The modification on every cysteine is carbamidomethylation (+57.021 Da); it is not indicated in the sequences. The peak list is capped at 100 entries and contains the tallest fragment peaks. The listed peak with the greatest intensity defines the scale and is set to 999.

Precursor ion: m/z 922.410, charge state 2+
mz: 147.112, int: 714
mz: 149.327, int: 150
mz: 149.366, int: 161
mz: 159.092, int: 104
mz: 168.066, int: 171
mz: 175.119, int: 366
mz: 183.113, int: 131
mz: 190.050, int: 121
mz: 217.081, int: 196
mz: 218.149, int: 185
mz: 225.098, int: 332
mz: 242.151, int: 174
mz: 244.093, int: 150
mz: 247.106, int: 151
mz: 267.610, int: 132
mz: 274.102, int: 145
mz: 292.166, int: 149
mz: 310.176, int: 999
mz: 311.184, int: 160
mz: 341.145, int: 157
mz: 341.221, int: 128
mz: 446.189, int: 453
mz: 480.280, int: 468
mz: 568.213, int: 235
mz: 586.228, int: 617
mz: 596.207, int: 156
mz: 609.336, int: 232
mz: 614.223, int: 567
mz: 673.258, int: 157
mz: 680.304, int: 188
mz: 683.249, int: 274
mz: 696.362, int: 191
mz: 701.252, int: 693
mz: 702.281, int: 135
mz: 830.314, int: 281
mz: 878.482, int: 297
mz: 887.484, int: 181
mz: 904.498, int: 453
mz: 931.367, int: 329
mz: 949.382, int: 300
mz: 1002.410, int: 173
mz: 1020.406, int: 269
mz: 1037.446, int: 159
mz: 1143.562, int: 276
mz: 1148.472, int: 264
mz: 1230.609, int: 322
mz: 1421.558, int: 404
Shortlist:
1. (-17.03)-QYDSHSFTAQTDGIYK: confident
Modified residues: cyclisation to pyroglutamate on the N-terminus
Molecular formula: C82H114N20O29
Cleavages seen: 9 of 15
Neutral mass: 1842.805 Da
Stretches of unproven order: Q1-H5, F7-T8, T11-D12
Labelled peaks:
- 147.112: y_1
- 310.176: y_2
- 480.280: y_4
- 696.362: y_6
- 1143.562: y_10
- 1230.609: y_11
- 614.223: b_5
- 701.252: b_6
- 949.382: b_8
- 1020.406: b_9
- 1148.472: b_10
- 1421.558: b_13
- 292.166: y_2-H2O
- 596.207: b_5-H2O
- 683.249: b_6-H2O
- 830.314: b_7-H2O
- 931.367: b_8-H2O
- 1002.410: b_9-H2O
- 702.281: b_13-H2O^2+
- 247.106: a_2
- 586.228: a_5
- 673.258: a_6
- 217.081: int. TD
- 225.098: int. SH
- 274.102: int. TDG

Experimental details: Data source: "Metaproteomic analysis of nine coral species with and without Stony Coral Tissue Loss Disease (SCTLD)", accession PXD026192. Conditions of this sample: organism: Meandrina meandrites; material: coral nubbin (tissue with skeleton). The digestion used trypsin. Spectra from Orbitrap Fusion Lumos.